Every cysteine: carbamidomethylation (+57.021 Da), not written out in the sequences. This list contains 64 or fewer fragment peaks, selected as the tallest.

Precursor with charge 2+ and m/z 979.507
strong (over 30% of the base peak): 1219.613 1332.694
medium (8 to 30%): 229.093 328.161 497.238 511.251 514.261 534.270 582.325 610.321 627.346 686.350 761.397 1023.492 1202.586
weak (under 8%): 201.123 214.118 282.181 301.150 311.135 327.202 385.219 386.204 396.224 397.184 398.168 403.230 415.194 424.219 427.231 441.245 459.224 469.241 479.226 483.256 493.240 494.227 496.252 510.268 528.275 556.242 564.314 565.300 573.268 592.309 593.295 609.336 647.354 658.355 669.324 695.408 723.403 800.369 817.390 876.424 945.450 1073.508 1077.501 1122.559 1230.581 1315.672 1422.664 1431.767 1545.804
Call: SPGIIFIPGYLSYMNGTK [0.60]
Precursor neutral mass: 1956.999 Da
Fragment matches: 800.37 [y7], 1230.58 [y11], 214.12 [a3]
Probably co-isolated: ISVNNVLPVFDNLMQQK, charge 2, m/z 980.02; its peaks: 201.12 [b2], 403.23 [y3], 528.28 [b5], 534.27 [y4], 627.35 [b6], 647.35 [y5], 761.40 [y6], 876.42 [y7], 1023.49 [y8], 1122.56 [y9], 1219.61 [y10], 1332.69 [y11], 1431.77 [y12], 1545.80 [y13]

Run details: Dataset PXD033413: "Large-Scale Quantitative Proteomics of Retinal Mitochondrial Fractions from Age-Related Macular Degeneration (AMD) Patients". The sample material stems from Homo sapiens. The proteins were cleaved with trypsin. Acquired on Orbitrap Fusion Lumos.